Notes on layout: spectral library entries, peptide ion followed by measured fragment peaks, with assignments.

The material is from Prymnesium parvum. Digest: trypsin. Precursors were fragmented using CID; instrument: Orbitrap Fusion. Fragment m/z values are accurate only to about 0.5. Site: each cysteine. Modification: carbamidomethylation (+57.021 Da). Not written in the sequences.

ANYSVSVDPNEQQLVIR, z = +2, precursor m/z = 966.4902
354.0, 10
387.2, 11 = y_3
491.2, 8 = y_8-H2O^2+
517.3, 24 = b_5-H2O
535.3, 7 = b_5
586.1, 10
668.2, 8
685.5, 19
686.6, 10
704.4, 10 = b_7-NH3
749.5, 10
757.7, 9
769.4, 7
810.8, 7
836.2, 16 = b_8
836.6, 10
840.8, 7
853.4, 7
874.5, 7 = y_15^2+
930.9, 9 = y_16^2+
933.6, 9
934.5, 8
948.9, 18
957.8, 9 = precursor-H2O^2+
1008.4, 7
1031.6, 10
1096.6, 34 = y_9
1097.5, 9 = y_9 isotope
1098.0, 10
1104.9, 7
1139.6, 7
1142.7, 8
1182.7, 7
1211.6, 100 = y_10
1212.4, 12 = y_10 isotope
1212.7, 29
1310.7, 10 = y_11
1397.8, 34 = y_12
1398.6, 21 = y_12 isotope
1415.8, 9
Confidence: confident

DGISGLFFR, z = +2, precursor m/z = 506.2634
173.1, 2 = b_2
175.1, 2 = y_1
240.1, 2
241.1, 1
257.6, 2
258.1, 14 = a_3
259.1, 2
286.2, 39 = b_3
287.2, 4
322.3, 11 = y_2
323.2, 2
355.2, 6 = b_4-H2O
356.1, 1 = b_4-H2O isotope
373.2, 16 = b_4
374.1, 2 = b_4 isotope
412.2, 3 = b_5-H2O
420.3, 5 = y_7^2+
420.8, 2
430.2, 3 = b_5
469.2, 25 = y_3
470.3, 7 = y_3 isotope
497.3, 10 = precursor-H2O^2+
497.8, 6
515.3, 1
525.3, 5 = b_6-H2O
526.2, 2 = b_6-H2O isotope
543.3, 13 = b_6
544.2, 4 = b_6 isotope
582.4, 6 = y_4
583.4, 2 = y_4 isotope
639.4, 23 = y_5
640.4, 9 = y_5 isotope
672.4, 1
690.4, 6 = b_7
691.3, 2 = b_7 isotope
726.5, 100 = y_6
727.4, 45 = y_6 isotope
837.5, 2 = b_8
838.3, 2 = b_8 isotope
839.5, 1
Confidence: confident

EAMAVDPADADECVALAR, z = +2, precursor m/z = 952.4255
385.2, 16 = b_4-H2O
403.2, 9 = b_4
430.3, 14 = y_4
474.2, 6 = a_5
484.2, 10 = b_5-H2O
502.1, 12 = b_5
575.3, 5
598.2, 8
599.1, 9 = b_6-H2O
617.2, 12 = b_6
618.2, 9
644.3, 10 = y_12^2+
644.8, 5
689.5, 9 = y_6
711.2, 12
787.1, 6 = y_15^2+
816.6, 6
824.4, 6
911.6, 8
920.2, 9
920.6, 8
921.0, 14
933.5, 10 = y_8
934.3, 7 = y_8 isotope
934.7, 9
943.5, 15 = precursor-H2O^2+
944.5, 6
1004.5, 6 = y_9
1004.9, 6
1119.5, 15 = y_10
1193.6, 10
1287.6, 100 = y_12
1288.7, 39 = y_12 isotope
1330.6, 6
1402.7, 73 = y_13
1403.6, 44 = y_13 isotope
1501.5, 7 = y_14
1501.9, 7
1545.7, 8 = b_15
1658.8, 6 = b_16
Confidence: confident

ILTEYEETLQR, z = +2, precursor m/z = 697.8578
199.2, 3 = a_2
227.2, 13 = b_2
303.3, 15 = y_2
310.3, 3 = b_3-H2O
328.2, 6 = b_3
359.1, 3
416.3, 15 = y_3
439.2, 7 = b_4-H2O
457.2, 7 = b_4
507.2, 3
517.4, 19 = y_4
575.9, 6 = y_9-H2O^2+
584.8, 25 = y_9^2+
592.3, 5 = a_5
602.4, 7 = b_5-H2O
620.3, 11 = b_5
641.3, 4 = y_10^2+
646.4, 22 = y_5
653.3, 3
667.4, 3
679.4, 3
679.8, 6
688.3, 10
688.9, 100 = precursor-H2O^2+
689.8, 4
731.3, 4 = b_6-H2O
749.4, 9 = b_6
775.4, 36 = y_6
860.3, 4 = b_7-H2O
878.5, 8 = b_7
938.5, 47 = y_7
961.5, 7 = b_8-H2O
979.5, 9 = b_8
1036.4, 4
1067.5, 17 = y_8
1074.5, 8 = b_9-H2O
1092.3, 4
1092.7, 3 = b_9
1168.6, 60 = y_9
1220.6, 10 = b_10
Confidence: confident